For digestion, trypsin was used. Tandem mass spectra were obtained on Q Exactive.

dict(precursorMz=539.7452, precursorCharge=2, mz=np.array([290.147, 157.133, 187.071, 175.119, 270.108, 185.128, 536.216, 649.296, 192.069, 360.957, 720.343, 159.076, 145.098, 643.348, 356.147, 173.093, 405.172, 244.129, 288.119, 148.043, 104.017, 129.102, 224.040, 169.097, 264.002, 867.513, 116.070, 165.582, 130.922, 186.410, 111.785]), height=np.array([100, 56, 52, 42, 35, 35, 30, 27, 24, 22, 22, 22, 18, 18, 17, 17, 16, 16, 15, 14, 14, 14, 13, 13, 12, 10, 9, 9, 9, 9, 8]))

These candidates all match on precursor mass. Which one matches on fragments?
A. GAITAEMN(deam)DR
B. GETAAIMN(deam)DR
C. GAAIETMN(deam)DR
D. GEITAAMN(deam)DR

Choice B, GETAAIMN(deam)DR. Looking at matched b and y ions, we get 4 for A, 8 for B, 4 for C and 5 for D.

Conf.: 99%
Assigned peaks: 145.098 int TA-CO, 157.133 int AI-CO, 159.076 a2, 173.093 int TA, 175.119 y1, 185.128 int AI, 187.071 b2, 244.129 int TAA, 270.108 b3-H2O, 288.119 b3, 290.147 y2, 405.172 y3, 536.216 y4, 649.296 y5, 720.343 y6